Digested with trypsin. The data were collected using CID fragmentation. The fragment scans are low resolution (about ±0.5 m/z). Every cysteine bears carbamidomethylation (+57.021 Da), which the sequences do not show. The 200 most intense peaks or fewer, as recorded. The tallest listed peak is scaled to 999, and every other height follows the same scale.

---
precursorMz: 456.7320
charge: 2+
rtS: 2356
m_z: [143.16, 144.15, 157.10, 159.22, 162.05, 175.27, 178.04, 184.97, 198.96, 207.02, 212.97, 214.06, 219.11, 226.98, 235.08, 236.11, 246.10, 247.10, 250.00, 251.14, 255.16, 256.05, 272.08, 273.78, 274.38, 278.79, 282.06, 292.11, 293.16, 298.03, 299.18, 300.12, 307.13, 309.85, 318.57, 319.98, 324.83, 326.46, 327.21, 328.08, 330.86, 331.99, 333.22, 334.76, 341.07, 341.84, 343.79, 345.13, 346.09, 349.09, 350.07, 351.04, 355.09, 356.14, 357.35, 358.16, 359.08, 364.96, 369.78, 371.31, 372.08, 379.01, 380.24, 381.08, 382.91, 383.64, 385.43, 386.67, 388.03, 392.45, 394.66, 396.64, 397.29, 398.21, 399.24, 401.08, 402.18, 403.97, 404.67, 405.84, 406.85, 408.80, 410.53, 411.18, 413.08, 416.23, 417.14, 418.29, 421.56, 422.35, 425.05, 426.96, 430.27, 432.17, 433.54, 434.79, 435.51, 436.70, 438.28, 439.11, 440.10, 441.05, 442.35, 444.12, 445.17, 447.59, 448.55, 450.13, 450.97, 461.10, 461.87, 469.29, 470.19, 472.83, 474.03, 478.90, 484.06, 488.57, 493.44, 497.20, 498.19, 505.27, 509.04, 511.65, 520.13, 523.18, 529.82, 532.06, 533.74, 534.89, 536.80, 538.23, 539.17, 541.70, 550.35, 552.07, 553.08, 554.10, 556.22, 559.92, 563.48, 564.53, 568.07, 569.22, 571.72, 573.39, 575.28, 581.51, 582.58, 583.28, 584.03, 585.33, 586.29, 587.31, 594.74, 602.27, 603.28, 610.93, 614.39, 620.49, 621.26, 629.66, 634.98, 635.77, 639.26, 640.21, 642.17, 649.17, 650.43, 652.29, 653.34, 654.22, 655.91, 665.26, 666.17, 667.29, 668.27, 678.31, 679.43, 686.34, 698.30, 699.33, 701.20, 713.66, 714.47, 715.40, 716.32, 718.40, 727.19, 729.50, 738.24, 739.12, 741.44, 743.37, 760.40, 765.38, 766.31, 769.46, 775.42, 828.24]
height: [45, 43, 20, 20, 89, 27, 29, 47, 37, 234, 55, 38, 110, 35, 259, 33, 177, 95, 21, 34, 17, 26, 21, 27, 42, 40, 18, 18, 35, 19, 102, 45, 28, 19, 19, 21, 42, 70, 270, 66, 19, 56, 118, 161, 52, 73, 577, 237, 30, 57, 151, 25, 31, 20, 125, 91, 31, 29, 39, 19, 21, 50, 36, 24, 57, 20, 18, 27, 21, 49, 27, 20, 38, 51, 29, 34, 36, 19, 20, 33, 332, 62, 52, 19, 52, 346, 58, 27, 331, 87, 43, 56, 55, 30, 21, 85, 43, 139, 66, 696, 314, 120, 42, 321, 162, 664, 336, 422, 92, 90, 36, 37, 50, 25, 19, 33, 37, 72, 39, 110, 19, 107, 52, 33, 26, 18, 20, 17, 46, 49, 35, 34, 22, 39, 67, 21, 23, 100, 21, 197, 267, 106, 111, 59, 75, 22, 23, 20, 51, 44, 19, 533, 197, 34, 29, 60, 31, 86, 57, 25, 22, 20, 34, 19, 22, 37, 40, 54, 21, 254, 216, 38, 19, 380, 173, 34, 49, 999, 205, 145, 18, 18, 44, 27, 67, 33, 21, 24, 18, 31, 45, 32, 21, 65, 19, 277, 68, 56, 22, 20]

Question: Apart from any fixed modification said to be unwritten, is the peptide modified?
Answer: No, none to report.

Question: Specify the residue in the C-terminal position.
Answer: Arginine, written R.

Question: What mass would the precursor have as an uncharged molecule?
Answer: The value is 911.449 Da, the product of (m/z − 1.00728) and 2.

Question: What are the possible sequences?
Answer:
#1 FSDFAAVR, probability 99%

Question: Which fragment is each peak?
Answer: 207.02 is a(2), 235.08 is b(2), 327.21 is y(3)-18, 345.13 is y(3), 350.07 is b(3), 351.04 is b(3) isotope, 416.23 is y(4), 417.14 is y(4) isotope, 447.59 is p-18^2, 497.20 is b(4), 498.19 is b(4) isotope, 568.07 is b(5), 639.26 is b(6), 678.31 is y(6), 679.43 is y(6) isotope, 765.38 is y(7), 766.31 is y(7) isotope